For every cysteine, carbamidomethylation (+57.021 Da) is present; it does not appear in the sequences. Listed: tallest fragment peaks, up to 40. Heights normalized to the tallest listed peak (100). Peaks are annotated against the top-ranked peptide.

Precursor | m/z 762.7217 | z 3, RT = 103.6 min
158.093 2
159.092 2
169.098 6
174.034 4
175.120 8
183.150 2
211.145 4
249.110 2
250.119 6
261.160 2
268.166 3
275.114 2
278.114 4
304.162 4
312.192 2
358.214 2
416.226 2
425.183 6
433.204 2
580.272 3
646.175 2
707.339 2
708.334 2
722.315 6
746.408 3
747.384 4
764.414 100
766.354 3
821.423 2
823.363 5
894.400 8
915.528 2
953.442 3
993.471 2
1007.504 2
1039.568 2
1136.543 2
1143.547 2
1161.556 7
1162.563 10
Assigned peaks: 175.12 [y1], 304.16 [y2], 433.20 [y3], 722.32 [y6], 823.36 [y7], 894.40 [y8], 993.47 [y9], 1161.56 [y11], 278.11 [b2], 425.18 [b3], 158.09 [y1-NH3], 1143.55 [y11-H2O], 250.12 [a2], 268.17 [internal-PAV], 312.19 [internal-TPL], 1162.56 [y11 M+1]
Sequence: NYFLYTPLLPAVATGTMEER 99%
Formula: C105H160N24O31S
Bond coverage: 10 of 19
Protein's organism: Chlamydomonas reinhardtii
Measured neutral mass: 2285.143 Da
Order not shown by the fragments: N1-Y2, L4-L9, P10-A11, G15-M17

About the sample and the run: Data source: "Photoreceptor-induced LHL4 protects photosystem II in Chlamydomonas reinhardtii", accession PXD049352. The sample comes from Chlamydomonas reinhardtii. The protease here was trypsin. Source instrument: Orbitrap Exploris 480.